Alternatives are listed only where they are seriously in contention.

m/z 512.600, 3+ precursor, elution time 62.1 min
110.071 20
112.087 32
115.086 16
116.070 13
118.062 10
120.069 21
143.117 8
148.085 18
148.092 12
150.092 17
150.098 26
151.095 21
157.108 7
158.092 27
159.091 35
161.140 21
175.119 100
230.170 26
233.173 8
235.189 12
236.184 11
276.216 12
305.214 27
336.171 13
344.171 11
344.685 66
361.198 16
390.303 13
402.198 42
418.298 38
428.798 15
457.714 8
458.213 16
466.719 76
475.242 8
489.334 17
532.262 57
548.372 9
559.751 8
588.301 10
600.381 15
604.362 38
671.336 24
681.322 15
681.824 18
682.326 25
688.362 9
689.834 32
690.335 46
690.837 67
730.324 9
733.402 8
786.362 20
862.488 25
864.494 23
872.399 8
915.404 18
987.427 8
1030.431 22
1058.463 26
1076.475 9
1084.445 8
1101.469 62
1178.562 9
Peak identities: {"y1": 175.119, "y2": 361.198, "y3": 475.242, "y4": 532.262, "y5": 688.362, "y5++": 344.685, "y6++": 402.198, "y7++": 466.719, "y9++": 559.751, "b1": 418.298, "b2": 489.334, "b3": 604.362, "b4": 733.402, "b8++": 588.301, "y1-H2O": 157.108, "y1-NH3": 158.092, "y2-NH3": 344.171, "y3-NH3": 458.213, "y5-NH3": 671.336, "y5-NH3++": 336.171, "y6-NH3": 786.362, "y7-NH3": 915.404, "y7-H2O++": 457.714, "y8-NH3": 1030.431, "y9-NH3": 1101.469, "a1": 390.303, "imm(R-NH3)": 112.087, "imm(W)": 159.091, "intact tag": 305.214}
Call: [TMTpro]-IADEDRGNWR
Confidence: firm, 99%
Competing matches: nothing close
Modifications: a TMTpro tag on the N-terminus
Elemental formula: C59[13C]7H103N19[15N]2O21
Calculated monoisotopic mass: 1534.7813 Da
Share of listed intensity explained: 56%
Protein: Eukaryotic translation initiation factor 3 subunit A (EIF3A, Q14152)
Position in protein: 1001-1010
Order not fixed by the main ion series: none

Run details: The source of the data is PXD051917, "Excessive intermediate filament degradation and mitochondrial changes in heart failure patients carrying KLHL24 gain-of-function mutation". Sample origin: Homo sapiens. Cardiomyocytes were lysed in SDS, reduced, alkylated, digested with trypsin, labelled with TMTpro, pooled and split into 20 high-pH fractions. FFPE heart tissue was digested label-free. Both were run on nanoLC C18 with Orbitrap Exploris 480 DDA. Enzyme used for proteolysis: trypsin. The spectra come from Orbitrap Exploris 480, and fragmentation was by HCD.